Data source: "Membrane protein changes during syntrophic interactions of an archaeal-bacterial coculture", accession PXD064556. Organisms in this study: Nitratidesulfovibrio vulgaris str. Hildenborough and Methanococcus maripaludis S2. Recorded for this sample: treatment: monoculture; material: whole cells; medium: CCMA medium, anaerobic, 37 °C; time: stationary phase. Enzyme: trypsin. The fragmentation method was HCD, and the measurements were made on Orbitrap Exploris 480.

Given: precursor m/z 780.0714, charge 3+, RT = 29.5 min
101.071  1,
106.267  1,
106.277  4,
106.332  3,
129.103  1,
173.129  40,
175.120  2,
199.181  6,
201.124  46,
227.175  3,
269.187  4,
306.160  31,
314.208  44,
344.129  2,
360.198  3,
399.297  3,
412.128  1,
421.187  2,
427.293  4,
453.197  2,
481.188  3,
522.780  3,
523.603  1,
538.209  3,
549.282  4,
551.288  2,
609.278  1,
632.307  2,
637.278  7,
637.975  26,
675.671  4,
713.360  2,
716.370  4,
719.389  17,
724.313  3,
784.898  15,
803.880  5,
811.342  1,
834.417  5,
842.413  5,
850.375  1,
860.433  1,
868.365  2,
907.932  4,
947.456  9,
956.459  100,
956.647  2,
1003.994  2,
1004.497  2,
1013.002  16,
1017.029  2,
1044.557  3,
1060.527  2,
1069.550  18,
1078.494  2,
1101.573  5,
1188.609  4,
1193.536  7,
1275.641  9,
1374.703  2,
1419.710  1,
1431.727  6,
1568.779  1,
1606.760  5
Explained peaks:
  175.120 y1
  306.160 y2
  421.187 y3
  549.282 y4
  719.389 y6
  360.198 y6++
  834.417 y7
  1044.557 y9
  522.780 y9++
  1101.573 y10
  551.288 y10++
  1188.609 y11
  1275.641 y12
  1374.703 y13
  1431.727 y14
  716.370 y14++
  1568.779 y15
  784.898 y15++
  842.413 y16++
  907.932 y17++
  956.459 y18++
  1013.002 y19++
  675.671 y19+++
  1069.550 y20++
  713.360 y20+++
  201.124 b2
  314.208 b3
  427.293 b4
  1017.029 b20++
  947.456 y18-H2O++
  1003.994 y19-H2O++
  1004.497 y19-NH3++
  173.129 a2
  399.297 a4
  199.181 int(II-CO)
  227.175 int(II)
  344.129 int(PMD)
  481.188 int(PMDH)
  538.209 int(PMDHG)
  637.278 int(PMDHGV)
What it could be:
1. TVIIPMDHGVSSGPLDGIKDMR, 50%
2. TVIIPMDHGVSSGPLDGLKDMR, 50%
Measured neutral mass: 2337.192 Da